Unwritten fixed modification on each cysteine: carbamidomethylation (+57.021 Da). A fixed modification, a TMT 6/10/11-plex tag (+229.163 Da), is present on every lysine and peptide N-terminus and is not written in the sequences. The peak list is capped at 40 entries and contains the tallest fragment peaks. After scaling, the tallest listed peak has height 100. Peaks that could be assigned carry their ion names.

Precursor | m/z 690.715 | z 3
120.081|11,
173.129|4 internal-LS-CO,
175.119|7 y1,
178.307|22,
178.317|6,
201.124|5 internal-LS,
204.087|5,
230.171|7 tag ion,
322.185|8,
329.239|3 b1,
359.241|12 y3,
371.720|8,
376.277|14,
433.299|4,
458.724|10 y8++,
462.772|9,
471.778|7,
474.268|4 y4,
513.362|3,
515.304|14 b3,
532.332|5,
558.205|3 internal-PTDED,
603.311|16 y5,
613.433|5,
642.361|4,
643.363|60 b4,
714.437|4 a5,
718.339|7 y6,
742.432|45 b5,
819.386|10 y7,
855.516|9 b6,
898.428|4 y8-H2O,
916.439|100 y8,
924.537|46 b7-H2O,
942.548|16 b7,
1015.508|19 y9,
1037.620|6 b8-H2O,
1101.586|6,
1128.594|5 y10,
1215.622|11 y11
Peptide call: VADQVLSIVPTDEDAIR
Conf.: secure, 99%
Modifications: only the fixed ones
Molecular formula: C87[13C]4H153N22[15N]O31
Explained intensity: 79%
Cleavages seen: 14 of 16
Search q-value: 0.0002
Order not shown by the fragments: A2-D3, A15-I16

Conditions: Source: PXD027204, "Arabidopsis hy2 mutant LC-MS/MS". Source organism: Arabidopsis thaliana. Experimental condition: strain: Col-4; material: seedlings; genotype: wild type; medium: half-strength Murashige and Skoog, 1% sucrose, agar; fraction: 5. enzyme=trypsin. Instrument: Orbitrap Fusion Lumos; fragmentation: HCD.